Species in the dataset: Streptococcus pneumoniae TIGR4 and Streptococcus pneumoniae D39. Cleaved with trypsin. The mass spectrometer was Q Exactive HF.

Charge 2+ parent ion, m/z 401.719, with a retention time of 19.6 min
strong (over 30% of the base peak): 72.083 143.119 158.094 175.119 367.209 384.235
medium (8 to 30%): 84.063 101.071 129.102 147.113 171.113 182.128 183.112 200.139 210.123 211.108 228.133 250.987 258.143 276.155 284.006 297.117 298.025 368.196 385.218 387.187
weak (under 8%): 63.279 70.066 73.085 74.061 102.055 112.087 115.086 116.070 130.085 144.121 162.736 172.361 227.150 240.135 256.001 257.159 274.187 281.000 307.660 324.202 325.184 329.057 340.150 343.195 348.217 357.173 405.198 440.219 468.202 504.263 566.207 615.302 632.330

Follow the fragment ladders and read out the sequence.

Precursor at m/z 401.719 and 2+, hence neutral mass 801.423 Da.

y fragments, read from the C-terminus, starting with one water and one proton (19.018):
y1 147.113: +128.095 = K
y2 276.155: +129.042 = E
y3 405.198: +129.043 = E
y4 504.263: +99.065 = V
y5 632.330: +128.067 = Q
Mass difference, last y ion to MH+: 170.10 = a gap that could be A + V, or G + L/I

What the steps support is <170.10>QVEEK; they leave the rest open.

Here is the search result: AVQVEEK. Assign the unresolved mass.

170.10 Da is AV, whose residues add up to 170.106.
Its calculated mass is 801.423 Da, and the precursor gives 801.423.

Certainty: 0.99
Assignments: immonium V (72.083), immonium V iso1 (73.085), immonium Q (101.071), immonium E (102.055), y1-H2O (129.102), y1-NH3 (130.085), a2 (143.119), a2 iso1 (144.121), y1 (147.113), b2 (171.113), y2-H2O (258.143), y2 (276.155), y5-H2O(2+) (307.660), y3-H2O (387.187), y3 (405.198), y4 (504.263), y5-NH3 (615.302), y5 (632.330)